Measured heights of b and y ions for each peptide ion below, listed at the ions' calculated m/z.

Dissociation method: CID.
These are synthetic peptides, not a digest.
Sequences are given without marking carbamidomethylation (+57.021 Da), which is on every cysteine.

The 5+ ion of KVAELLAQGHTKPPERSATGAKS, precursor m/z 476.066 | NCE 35
150.11,1 b3++
153.09,1 y3++
228.17,2 b2+
232.13,1 y5++
234.14,2 y2+
259.81,2 y8+++
267.65,1 y6++
271.17,1 b5++
299.21,3 b3+
305.18,2 y3+
311.16,1 y7++
327.71,16 b6++
335.18,2 y10+++
349.87,1 b10+++
362.20,4 y4+
363.23,13 b7++
367.53,61 y11+++
383.55,3 b11+++
389.21,5 y8++
410.23,14 y12+++
426.25,6 b12+++
427.26,27 b8++
428.25,35 b4+
443.91,15 y13+++
455.77,46 b9++
458.60,30 b13+++
463.25,7 y5+
489.60,31 y14+++
490.95,7 b14+++
502.26,27 y10++
508.60,149 y15+++
524.30,47 b10++
533.97,20 b15+++
534.29,20 y6+
541.33,213 b5+
551.29,214 y16+++
574.97,1000 y17+++
612.66,79 y18+++
614.84,7 y12++
621.32,4 y7+
638.69,19 b18+++
638.87,19 b12++
650.36,79 y19+++
654.42,73 b6+
665.36,14 y13++
672.37,4 b19+++
687.40,19 b13++
691.38,6 b20+++
715.06,29 b21+++
717.05,26 y21+++
725.46,12 b7+
733.89,3 y14++
757.76,1 b22+++
762.40,4 y15++
777.42,1 y8+
800.45,1 b15++
826.43,1 y16++
853.51,2 b8+
861.95,2 y17++
878.50,1 b16++
906.46,1 y9+
910.54,1 b9+
922.01,1 b17++
1003.52,1 y10+
1047.59,1 b10+
1100.57,1 y11+
1148.64,1 b11+

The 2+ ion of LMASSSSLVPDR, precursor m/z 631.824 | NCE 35
245.13,84 b2+
290.15,15 y2+
316.17,33 b3+
387.20,1000 y3+
387.21,1000 y7++
403.20,41 b4+
430.73,24 y8++
474.24,44 y9++
486.27,240 y4+
490.23,57 b5+
509.76,193 y10++
575.28,97 y11++
577.27,63 b6+
599.35,397 y5+
664.30,105 b7+
686.38,124 y6+
773.42,210 y7+
777.38,87 b8+
860.45,152 y8+
876.45,462 b9+
947.48,119 y9+
973.50,11 b10+
1018.52,269 y10+
1088.53,172 b11+
1149.56,1 y11+

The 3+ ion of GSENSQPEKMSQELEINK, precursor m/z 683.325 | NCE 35
252.14,16 y4++
261.16,100 y2+
274.10,22 b3+
373.21,35 y6++
374.24,74 y3+
388.15,61 b4+
437.24,100 y7++
475.18,57 b5+
479.22,61 b9++
480.75,119 y8++
503.28,164 y4+
544.74,99 b10++
546.27,42 y9++
588.25,120 b11++
603.24,189 b6+
610.32,78 y10++
616.37,411 y5+
652.28,519 b12++
674.84,1000 y11++
700.29,73 b7+
716.80,182 b13++
723.37,890 y12++
745.41,267 y6+
773.35,238 b14++
787.40,182 y13++
829.33,246 b8+
830.91,393 y14++
837.87,130 b15++
873.47,252 y7+
887.94,266 y15++
894.41,298 b16++
952.46,251 y16++
957.43,21 b9+
960.50,300 y8+
995.97,18 y17++
1088.47,22 b10+
1091.54,71 y9+
1175.50,13 b11+
1219.64,76 y10+
1348.68,10 y11+
1674.73,4 b15+

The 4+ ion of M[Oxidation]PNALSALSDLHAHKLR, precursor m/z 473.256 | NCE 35
175.12,4 y1+
185.12,6 y4+++
208.65,3 y3++
208.80,3 y5+++
245.10,8 b2+
254.49,2 y6+++
277.18,4 y4++
288.20,4 y2+
292.18,22 y7+++
312.70,11 y5++
330.53,9 y8+++
359.54,136 y9+++
381.23,38 y6++
397.23,312 y10+++
416.30,13 y3+
420.91,164 y11+++
430.18,189 b4+
437.77,148 y7++
449.92,279 y12+++
487.62,12 y13+++
492.24,5 b14+++
495.29,146 y8++
511.29,13 y14+++
534.94,6 b15+++
538.80,1000 y9++
543.26,138 b5+
549.31,25 y15+++
553.36,10 y4+
572.63,3 b16+++
581.66,35 y16+++
595.34,380 y10++
624.39,12 y5+
630.86,223 y11++
633.81,6 b12++
669.33,1 b13++
674.38,316 y12++
701.33,260 b7+
730.92,6 y13++
761.45,2 y6+
766.44,2 y14++
801.91,1 b15++
814.41,25 b8+
858.45,1 b16++
874.54,2 y7+
989.56,1 y8+
1016.47,5 b10+
1076.60,1 y9+

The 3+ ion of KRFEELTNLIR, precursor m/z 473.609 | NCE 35
143.11,1 b2++
144.61,1 y2++
175.12,124 y1+
201.15,7 y3++
258.17,53 y4++
281.16,40 b4++
285.20,26 b2+
288.20,327 y2+
308.69,130 y5++
345.68,98 b5++
365.23,26 y6++
401.29,440 y3+
402.22,560 b6++
432.27,20 b3+
494.28,2 y8++
509.77,80 b8++
515.33,1000 y4+
561.31,63 b4+
566.31,135 b9++
567.81,17 y9++
616.38,886 y5+
622.85,72 b10++
645.86,121 y10++
690.36,119 b5+
729.46,110 y6+
803.44,126 b6+
858.50,18 y7+
904.49,19 b7+
987.55,1 y8+
1018.53,4 b8+
1131.62,2 b9+

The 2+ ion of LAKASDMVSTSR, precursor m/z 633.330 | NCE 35
185.13,9 b2+
262.15,11 y2+
313.22,68 b3+
359.18,2 b7++
363.20,40 y3+
384.26,250 b4+
398.19,5 y7++
408.72,8 b8++
441.70,2 y8++
450.23,201 y4+
452.23,8 b9++
471.29,65 b5+
477.22,2 y9++
541.27,1000 y10++
546.27,11 b11++
549.30,125 y5+
576.79,319 y11++
586.32,240 b6+
680.34,384 y6+
717.36,66 b7+
795.37,200 y7+
816.43,107 b8+
882.40,717 y8+
903.46,31 b9+
953.44,861 y9+
1004.51,21 b10+
1081.53,61 y10+
1091.54,12 b11+
1152.57,4 y11+

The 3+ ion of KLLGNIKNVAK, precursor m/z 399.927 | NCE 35
147.11,75 y1+
159.11,1 y3++
206.65,1 b4++
216.13,1 y4++
218.15,23 y2+
242.19,20 b2+
263.67,1 b5++
280.18,12 y5++
317.22,11 y3+
320.21,2 b6++
336.72,29 y6++
355.27,14 b3+
384.26,15 b7++
393.75,60 y7++
412.29,8 b4+
422.26,99 y8++
431.26,82 y4+
441.28,11 b8++
478.80,581 y9++
490.82,52 b9++
526.33,225 b5+
535.34,1000 y10++
559.36,59 y5+
639.42,45 b6+
672.44,6 y6+
767.51,11 b7+
786.48,1 y7+
843.50,24 y8+
881.56,2 b8+
956.59,1 y9+
980.63,1 b9+

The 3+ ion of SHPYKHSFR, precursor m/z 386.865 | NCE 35
113.05,1 b2++
161.58,1 b3++
161.60,1 y2++
175.12,56 y1+
205.11,1 y3++
225.10,424 b2+
243.11,8 b4++
273.64,214 y4++
307.16,42 b5++
322.15,188 b3+
322.19,188 y2+
337.69,45 y5++
375.69,30 b6++
409.22,76 y3+
419.20,31 b7++
419.22,31 y6++
467.75,1000 y7++
485.21,50 b4+
536.28,3 y8++
546.28,108 y4+
613.31,57 b5+
674.37,33 y5+
750.37,1 b6+
837.40,4 b7+
837.44,4 y6+

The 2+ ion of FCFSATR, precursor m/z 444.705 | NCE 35
175.12,5 y1+
276.17,20 y2+
291.16,123 y5++
308.11,440 b2+
347.20,36 y3+
371.17,72 y6++
434.24,182 y4+
455.17,33 b3+
542.21,10 b4+
581.30,1000 y5+
613.24,6 b5+
714.29,2 b6+
741.33,49 y6+

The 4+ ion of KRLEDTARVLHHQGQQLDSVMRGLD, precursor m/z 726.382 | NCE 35
247.13,18 y2+
248.47,10 b6+++
264.17,7 b4++
272.15,14 b7+++
285.20,23 b2+
296.15,18 y5++
304.15,22 y3+
324.19,21 b8+++
357.21,137 b9+++
372.21,26 b6++
389.20,9 y7++
398.29,35 b3+
440.59,29 b11+++
460.25,86 y4+
485.78,142 b8++
486.28,142 b12+++
503.26,20 y9++
527.33,175 b4+
528.96,612 b13+++
535.31,60 b9++
547.97,117 b14+++
567.28,98 y10++
574.28,60 y15+++
590.66,516 b15+++
591.29,527 y5+
633.34,555 b16+++
642.36,830 b5+
659.82,176 y12++
660.38,1000 b11++
671.04,833 b17+++
690.36,302 y6+
709.38,838 b18+++
728.91,128 b12++
738.39,120 b19+++
743.40,142 b6+
771.41,114 b20+++
777.39,575 y7+
792.38,437 y14++
792.73,437 y21+++
792.94,437 b13++
814.44,20 b7+
821.45,211 b14++
835.75,52 y22+++
860.91,83 y15++
873.44,93 y23+++
886.13,427 b23+++
892.42,735 y8+
917.45,55 y16++
923.83,75 b24+++
925.48,181 y24+++
949.51,129 b16++
966.99,208 y17++
970.54,20 b8+
1005.50,368 y9+
1063.56,33 b18++
1069.61,17 b9+
1080.56,20 y19++
1107.08,14 b19++
1133.56,124 y10+
1156.61,28 b20++
1182.70,16 b10+
1188.60,17 y21++
1222.13,15 b21++
1261.62,20 y11+
1309.66,3 y23++
1318.64,146 y12+
1319.75,135 b11+
1387.71,1 y24++
1446.70,15 y13+
1456.81,2 b12+

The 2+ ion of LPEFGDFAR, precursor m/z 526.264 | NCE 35
175.12,9 y1+
211.14,38 b2+
246.16,19 y2+
254.63,1 y4++
283.14,1 y5++
340.19,43 b3+
356.67,2 y6++
393.22,83 y3+
421.20,3 y7++
469.72,1000 y8++
487.26,25 b4+
508.25,21 y4+
544.28,3 b5+
565.27,133 y5+
659.30,36 b6+
712.34,181 y6+
806.37,2 b7+
841.38,182 y7+
877.41,5 b8+
938.44,47 y8+

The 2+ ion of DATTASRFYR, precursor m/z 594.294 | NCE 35
175.12,18 y1+
187.07,9 b2+
288.12,10 b3+
338.18,15 y2+
352.17,1 b7++
364.70,5 y5++
389.17,2 b4+
400.21,13 y6++
450.74,21 y7++
460.20,2 b5+
485.25,42 y3+
501.26,35 y8++
507.24,3 b9++
536.78,1000 y9++
547.24,3 b6+
641.35,3 y4+
703.34,21 b7+
728.38,8 y5+
799.42,5 y6+
850.41,15 b8+
900.47,5 y7+
1001.52,2 y8+
1013.47,60 b9+